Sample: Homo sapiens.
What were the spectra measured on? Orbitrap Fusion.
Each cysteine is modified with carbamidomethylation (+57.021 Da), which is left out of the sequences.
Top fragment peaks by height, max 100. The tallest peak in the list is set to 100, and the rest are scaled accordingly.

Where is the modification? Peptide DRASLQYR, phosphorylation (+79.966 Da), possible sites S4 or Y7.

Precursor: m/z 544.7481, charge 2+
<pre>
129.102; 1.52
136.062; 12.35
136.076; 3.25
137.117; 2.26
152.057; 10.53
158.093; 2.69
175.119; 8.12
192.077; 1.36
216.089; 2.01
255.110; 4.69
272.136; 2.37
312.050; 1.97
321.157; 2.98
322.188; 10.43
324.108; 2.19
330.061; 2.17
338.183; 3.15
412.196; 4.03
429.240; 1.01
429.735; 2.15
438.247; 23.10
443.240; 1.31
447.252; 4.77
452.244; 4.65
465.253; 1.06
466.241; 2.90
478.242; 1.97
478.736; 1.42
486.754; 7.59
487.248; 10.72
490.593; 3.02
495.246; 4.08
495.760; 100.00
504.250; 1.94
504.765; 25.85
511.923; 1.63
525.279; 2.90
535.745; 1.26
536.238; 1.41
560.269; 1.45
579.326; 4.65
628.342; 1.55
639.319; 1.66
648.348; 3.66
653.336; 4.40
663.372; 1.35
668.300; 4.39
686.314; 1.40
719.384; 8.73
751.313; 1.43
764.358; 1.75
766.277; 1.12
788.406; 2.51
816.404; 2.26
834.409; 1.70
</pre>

The modification must be on S4, not on Y7, to fit y2 at 338.183, y3 at 466.241 and y4 at 579.326. The answer is S4, corresponding to DRAS[+79.9663]LQYR.

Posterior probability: 0.99
Explained peaks:
495.760 parent-H3PO4^2
438.247 y7-H3PO4^2
719.384 y6-H3PO4
175.119 y1
255.110 b2-NH3
579.326 y4
653.336 b6-H3PO4
412.196 b4-H3PO4
648.348 y5-H3PO4
136.076 Imm-Y
338.183 y2
321.157 y2-NH3
525.279 b5-H3PO4
466.241 y3
158.093 y1-NH3
272.136 b2
816.404 b7-H3PO4
751.313 b6
536.238 parent-NH3^2
535.745 parent-H2O^2